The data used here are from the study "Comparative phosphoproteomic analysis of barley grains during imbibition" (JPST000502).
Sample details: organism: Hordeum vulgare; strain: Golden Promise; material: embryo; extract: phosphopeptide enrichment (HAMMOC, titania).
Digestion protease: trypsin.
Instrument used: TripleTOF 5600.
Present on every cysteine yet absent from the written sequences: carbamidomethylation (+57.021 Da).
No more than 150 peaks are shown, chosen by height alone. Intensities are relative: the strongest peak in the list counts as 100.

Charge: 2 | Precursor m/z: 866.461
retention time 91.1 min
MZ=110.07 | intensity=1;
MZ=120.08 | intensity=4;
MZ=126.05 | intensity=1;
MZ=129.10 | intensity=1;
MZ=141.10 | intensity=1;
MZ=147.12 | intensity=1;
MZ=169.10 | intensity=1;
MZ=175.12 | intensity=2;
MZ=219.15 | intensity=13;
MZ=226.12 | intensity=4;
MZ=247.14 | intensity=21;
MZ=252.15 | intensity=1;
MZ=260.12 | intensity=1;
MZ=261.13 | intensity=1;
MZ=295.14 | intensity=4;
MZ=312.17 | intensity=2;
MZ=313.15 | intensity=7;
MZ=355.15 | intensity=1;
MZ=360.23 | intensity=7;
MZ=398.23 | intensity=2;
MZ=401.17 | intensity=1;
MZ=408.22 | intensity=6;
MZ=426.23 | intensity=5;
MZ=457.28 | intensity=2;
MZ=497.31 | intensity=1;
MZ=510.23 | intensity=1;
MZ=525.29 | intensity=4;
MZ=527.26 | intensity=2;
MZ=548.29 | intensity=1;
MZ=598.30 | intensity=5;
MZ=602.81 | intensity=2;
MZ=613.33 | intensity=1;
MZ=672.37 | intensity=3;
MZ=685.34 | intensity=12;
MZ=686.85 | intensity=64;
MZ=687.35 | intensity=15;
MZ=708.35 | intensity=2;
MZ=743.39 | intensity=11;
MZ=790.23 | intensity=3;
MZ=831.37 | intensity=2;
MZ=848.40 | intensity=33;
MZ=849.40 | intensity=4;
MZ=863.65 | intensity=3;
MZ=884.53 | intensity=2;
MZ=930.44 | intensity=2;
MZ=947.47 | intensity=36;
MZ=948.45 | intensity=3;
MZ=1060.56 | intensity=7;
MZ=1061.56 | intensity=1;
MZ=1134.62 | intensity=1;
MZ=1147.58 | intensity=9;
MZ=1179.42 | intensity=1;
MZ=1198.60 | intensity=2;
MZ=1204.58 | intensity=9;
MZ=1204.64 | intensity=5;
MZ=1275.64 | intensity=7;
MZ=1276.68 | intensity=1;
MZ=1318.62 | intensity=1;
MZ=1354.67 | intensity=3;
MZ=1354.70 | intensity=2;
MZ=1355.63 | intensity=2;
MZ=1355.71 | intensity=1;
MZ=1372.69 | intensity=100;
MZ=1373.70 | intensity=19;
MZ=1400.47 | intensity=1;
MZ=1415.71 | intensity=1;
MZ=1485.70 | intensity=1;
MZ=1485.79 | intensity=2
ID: FVIPAGSIVYSANTHR
ID confidence: almost certain
Next best: -
Chemical formula: C79H122N22O22; Calculated monoisotopic mass: 1730.9104 Da; Intensity explained: 87%; Neutral mass: 1730.907 Da; Peptide ends: one end was not made by the enzyme
Assigned peaks:
m/z 175.12: y1
m/z 312.17: y2
m/z 527.26: y4
m/z 598.30: y5
m/z 685.34: y6
m/z 848.40: y7
m/z 947.47: y8
m/z 1060.56: y9
m/z 1147.58: y10
m/z 1204.58: y11
m/z 602.81: y11^2+
m/z 1275.64: y12
m/z 1372.69: y13
m/z 686.85: y13^2+
m/z 1485.79: y14
m/z 743.39: y14^2+
m/z 247.14: b2
m/z 360.23: b3
m/z 457.28: b4
m/z 672.37: b7
m/z 884.53: b9
m/z 1134.62: b11
m/z 510.23: y4-NH3
m/z 831.37: y7-NH3
m/z 930.44: y8-NH3
m/z 1354.70: y13-H2O
m/z 219.15: a2
m/z 141.10: int PA-CO
m/z 169.10: int PA
m/z 226.12: int PAG
m/z 313.15: int PAGS
m/z 110.07: immonium H
m/z 120.08: immonium F
m/z 687.35: y13^2+ isotope
m/z 849.40: y7 isotope
m/z 1061.56: y9 isotope
m/z 1373.70: y13 isotope